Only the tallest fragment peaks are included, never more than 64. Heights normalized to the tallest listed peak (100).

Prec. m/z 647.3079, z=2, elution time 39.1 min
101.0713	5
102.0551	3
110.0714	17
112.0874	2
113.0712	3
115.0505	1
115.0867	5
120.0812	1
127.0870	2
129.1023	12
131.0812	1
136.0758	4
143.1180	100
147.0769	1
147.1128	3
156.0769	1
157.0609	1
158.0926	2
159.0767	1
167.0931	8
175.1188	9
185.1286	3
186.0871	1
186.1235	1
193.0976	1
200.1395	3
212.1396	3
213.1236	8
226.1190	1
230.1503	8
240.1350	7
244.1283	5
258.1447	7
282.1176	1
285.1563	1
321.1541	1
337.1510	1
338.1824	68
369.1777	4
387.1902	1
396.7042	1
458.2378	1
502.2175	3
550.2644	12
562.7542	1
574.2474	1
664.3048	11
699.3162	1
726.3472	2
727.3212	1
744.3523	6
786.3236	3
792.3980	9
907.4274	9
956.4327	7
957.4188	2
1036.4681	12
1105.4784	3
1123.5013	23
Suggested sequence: (cam)-ISEDKNPDYR [moderate]
Neutral mass: 1292.601 Da
Peak identities: 102.0551: imm. E; 112.0874: imm. R-17; 136.0758: imm. Y; 143.1180: a1; 158.0926: y1-17; 175.1188: y1; 230.1503: a2; 240.1350: b2-18; 244.1283: internal DK; 258.1447: b2; 321.1541: y2-17; 338.1824: y2; 369.1777: b3-18; 387.1902: b3; 396.7042: y6^2+; 502.2175: b4; 550.2644: y4; 664.3048: y5; 726.3472: b6-18; 727.3212: b6-17; 744.3523: b6; 792.3980: y6; 907.4274: y7; 956.4327: b8; 1036.4681: y8; 1123.5013: y9

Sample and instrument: Organism of origin: Homo sapiens. Conditions of this sample: material: skin stratum corneum (tape strip); clinical group: normal skin. enzyme=trypsin. The instrument in this experiment was Q Exactive; ions were fragmented by HCD.